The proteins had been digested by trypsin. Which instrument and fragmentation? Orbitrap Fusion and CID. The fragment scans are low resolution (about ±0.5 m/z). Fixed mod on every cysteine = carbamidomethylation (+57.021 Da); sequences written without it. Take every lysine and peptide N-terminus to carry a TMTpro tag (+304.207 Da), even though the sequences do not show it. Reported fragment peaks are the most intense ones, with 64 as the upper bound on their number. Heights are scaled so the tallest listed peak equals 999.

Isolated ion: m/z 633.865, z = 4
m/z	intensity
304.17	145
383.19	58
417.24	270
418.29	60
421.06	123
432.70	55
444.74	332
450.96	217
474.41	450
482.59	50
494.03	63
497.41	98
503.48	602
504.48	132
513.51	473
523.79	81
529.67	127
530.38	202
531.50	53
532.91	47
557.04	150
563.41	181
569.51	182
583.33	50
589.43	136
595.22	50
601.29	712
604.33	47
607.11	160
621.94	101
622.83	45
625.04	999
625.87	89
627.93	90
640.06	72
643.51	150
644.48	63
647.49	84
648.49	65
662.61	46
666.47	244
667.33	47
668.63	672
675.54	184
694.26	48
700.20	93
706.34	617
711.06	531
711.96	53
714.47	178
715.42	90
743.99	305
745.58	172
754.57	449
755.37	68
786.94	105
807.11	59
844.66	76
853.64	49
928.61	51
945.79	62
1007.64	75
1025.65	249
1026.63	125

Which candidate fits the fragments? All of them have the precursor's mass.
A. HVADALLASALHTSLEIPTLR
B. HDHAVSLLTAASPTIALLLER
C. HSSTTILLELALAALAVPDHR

B, namely HDHAVSLLTAASPTIALLLER.

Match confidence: high, 99%
Marked peaks: 304.17: y2; 383.19: b4²⁺; 417.24: y3; 418.29: y3 M+1; 432.70: b5²⁺; 474.41: b11³⁺; 503.48: b12³⁺; 513.51: y9²⁺; 530.38: y4; 531.50: y4 M+1; 532.91: b7²⁺; 557.04: y10²⁺; 569.51: b14³⁺; 583.33: y11-H2O²⁺; 589.43: b8²⁺; 607.11: b15³⁺; 627.93: y12²⁺; 640.06: b9²⁺; 643.51: y5; 644.48: y5 M+1; 666.47: a3 or b10-H2O²⁺; 668.63: b17³⁺; 675.54: b10²⁺; 694.26: b3; 706.34: b18³⁺; 711.06: b11²⁺; 714.47: y6; 715.42: y6 M+1; 743.99: b19³⁺; 745.58: b12-H2O²⁺; 754.57: b12²⁺; 786.94: b20³⁺; 853.64: b14²⁺; 928.61: y8; 1007.64: y9-H2O; 1025.65: y9; 1026.63: y9 M+1